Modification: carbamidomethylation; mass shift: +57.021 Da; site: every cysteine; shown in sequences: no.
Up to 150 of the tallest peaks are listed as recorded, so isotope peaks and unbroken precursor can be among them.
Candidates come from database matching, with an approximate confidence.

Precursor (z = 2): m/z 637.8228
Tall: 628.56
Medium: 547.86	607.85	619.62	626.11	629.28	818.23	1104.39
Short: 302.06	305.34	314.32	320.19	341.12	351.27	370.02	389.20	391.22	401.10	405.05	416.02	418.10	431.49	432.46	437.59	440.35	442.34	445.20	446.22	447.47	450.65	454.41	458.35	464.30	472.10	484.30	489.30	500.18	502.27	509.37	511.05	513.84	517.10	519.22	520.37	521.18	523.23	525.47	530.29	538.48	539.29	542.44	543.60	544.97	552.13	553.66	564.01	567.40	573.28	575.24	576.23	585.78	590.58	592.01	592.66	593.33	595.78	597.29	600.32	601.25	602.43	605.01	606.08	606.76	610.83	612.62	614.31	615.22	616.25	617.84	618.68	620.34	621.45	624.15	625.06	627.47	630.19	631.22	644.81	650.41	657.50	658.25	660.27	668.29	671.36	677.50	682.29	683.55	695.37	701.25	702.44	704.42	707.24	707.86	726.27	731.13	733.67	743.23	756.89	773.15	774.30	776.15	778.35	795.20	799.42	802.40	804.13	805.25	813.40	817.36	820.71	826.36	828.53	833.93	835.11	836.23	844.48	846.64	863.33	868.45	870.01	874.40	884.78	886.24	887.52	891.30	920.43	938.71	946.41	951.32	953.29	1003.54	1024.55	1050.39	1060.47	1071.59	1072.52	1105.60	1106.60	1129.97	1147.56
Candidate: AVGTEIEWNAGK
Certainty: 0.99
Mods: none
Calculated monoisotopic mass: 1273.6303 Da
Error: +0.6 ppm
Bond coverage: 7 of 11
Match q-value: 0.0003
From protein: Nucleosome assembly protein (KP509_17G078800, A0A8T2SZV1)
Protein positions: 204-215
Organism: Ceratopteris richardii
Residues whose order the peaks leave open: G3-T4, N9-K12
Ions assigned: [(389.20, "y4"), (575.24, "y5"), (576.23, "y5 isotope"), (602.43, "y11^2+"), (628.56, "precursor-H2O^2+"), (682.29, "b7-H2O"), (704.42, "y6"), (817.36, "y7"), (946.41, "y8"), (1104.39, "y10")]

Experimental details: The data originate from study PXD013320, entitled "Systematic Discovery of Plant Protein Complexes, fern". The sample was obtained from Ceratopteris richardii. Experimental condition: run type: fraction series; material: frond extract; extract: native extract, size exclusion chromatography. The protease used was trypsin. Measured on Orbitrap Fusion. Low-resolution MS/MS; allow 0.5 m/z on fragment masses.